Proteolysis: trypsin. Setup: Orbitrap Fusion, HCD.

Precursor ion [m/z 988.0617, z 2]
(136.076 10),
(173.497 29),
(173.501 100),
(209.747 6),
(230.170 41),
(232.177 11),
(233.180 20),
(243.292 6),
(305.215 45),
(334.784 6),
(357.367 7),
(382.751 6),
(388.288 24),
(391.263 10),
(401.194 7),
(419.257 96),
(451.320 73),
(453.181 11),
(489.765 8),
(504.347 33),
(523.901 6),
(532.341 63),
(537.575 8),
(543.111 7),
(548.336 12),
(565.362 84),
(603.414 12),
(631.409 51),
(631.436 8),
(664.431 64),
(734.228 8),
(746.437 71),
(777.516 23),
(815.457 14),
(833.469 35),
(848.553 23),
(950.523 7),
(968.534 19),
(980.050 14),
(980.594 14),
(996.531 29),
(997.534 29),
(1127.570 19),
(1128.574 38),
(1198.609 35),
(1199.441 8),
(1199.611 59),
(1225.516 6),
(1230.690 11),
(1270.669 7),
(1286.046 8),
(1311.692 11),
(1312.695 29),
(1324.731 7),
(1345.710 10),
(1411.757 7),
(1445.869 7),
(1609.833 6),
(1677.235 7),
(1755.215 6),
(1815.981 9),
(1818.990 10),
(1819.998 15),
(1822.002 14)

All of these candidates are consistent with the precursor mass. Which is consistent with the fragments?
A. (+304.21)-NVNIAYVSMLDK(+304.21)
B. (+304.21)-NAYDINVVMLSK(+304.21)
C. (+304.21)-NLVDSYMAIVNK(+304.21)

Chosen: C ((+304.21)-NLVDSYMAIVNK(+304.21)). A count of matched b and y ions gives 3 for A, 3 for B and 14 for C.

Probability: 99%
Fragment matches: imm(Y) 136.076, whole tag 305.215, a1 391.263, b1 419.257, y1 451.320, int. SYMA 453.181, a2 504.347, b2 532.341, y2-NH3 548.336, y2 565.362, a3 603.414, b3 631.409, y3 664.431, b4 746.437, y4 777.516, b5-H2O 815.457, b5 833.469, y5 848.553, a6 968.534, b6 996.531, b6 iso1 997.534, b7 1127.570, b8 1198.609, b9 1311.692